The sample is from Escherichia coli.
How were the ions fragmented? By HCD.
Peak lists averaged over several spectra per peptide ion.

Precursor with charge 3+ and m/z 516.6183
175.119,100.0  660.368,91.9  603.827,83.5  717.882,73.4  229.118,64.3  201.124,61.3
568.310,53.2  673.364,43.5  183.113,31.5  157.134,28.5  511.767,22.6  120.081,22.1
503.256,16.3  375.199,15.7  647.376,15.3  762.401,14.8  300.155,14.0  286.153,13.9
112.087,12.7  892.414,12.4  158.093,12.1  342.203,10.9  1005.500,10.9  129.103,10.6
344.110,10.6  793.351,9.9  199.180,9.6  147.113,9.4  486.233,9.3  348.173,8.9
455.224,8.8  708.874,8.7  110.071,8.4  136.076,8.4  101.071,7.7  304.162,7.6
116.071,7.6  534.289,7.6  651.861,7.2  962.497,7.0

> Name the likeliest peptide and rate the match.
LDLALLVDGLQAER with a sodium ion in place of a proton (+21.982 Da) (unlocalised)
Confidence in the match: 99%
Lower-ranked matches: none found

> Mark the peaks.
175.12 y1; 304.16 y2; 375.20 y3; 503.26 y4; 673.36 y6; 455.22 y8++; 511.77 y9++; 568.31 y10++; 603.83 y11++; 660.37 y12++; 717.88 y13++; 229.12 b2; 342.20 b3; 158.09 y1-NH3; 286.15 y2-H2O; 486.23 y4-NH3; 793.35 y7-NH3; 892.41 y8-NH3; 1005.50 y9-NH3; 651.86 y12-NH3++; 708.87 y13-H2O++; 201.12 a2; 300.16 internal-DLA; 101.07 imm(Q); 112.09 imm(R-NH3)

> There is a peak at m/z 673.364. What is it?
m/z 673.364, ion y6, the last 6 residues (GLQAER), charge 1+.

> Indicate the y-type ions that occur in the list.
y1, y2, y3, y4, y6, y8, y9, y10, y11, y12 and y13.

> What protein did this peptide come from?
Sulfate adenylyltransferase subunit 1 (cysN, P23845), residues 76 to 89.

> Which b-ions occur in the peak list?
b2 and b3.